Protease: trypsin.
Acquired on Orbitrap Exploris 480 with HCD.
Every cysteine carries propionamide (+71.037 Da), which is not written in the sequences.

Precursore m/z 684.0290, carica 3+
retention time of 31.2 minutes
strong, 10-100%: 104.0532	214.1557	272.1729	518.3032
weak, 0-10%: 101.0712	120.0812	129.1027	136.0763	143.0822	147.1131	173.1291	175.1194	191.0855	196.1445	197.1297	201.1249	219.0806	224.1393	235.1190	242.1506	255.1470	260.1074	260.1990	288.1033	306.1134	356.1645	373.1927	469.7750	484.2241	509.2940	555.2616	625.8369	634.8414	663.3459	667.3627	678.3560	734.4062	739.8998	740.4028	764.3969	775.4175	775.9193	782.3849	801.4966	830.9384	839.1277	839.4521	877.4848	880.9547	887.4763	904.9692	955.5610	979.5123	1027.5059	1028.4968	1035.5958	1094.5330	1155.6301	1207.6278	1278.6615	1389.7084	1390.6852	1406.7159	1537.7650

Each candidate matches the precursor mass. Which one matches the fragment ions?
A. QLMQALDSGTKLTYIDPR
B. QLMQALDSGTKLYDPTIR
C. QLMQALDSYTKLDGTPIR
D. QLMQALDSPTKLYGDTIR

A fits best. Matched b and y fragment ions: 12 for A, 10 for B, 8 for C and 8 for D.

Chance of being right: 99%
What each peak is:
y2	272.1729
a2	214.1557
Imm-M	104.0532
b2	242.1506
b16-H2O 2+	880.9547
y6	764.3969
b3	373.1927
internal MQ	260.1074
y1	175.1194
b5-NH3	555.2616
y16 2+	904.9692
a1	101.0712
y15 2+	839.4521
b3-NH3	356.1645
y14 2+ iso1	775.9193
b4-NH3	484.2241
y7	877.4848
y14 2+	775.4175
y11 2+	625.8369
b7-H2O	782.3849
Imm-Y	136.0763
b2-H2O	224.1393
y15-NH3 2+	830.9384
y13 2+ iso1	740.4028
y2-NH3	255.1470
y13 2+	739.8998
b6-H2O	667.3627
y5	663.3459
b12-H2O 2+	634.8414
p-NH3 3+	678.3560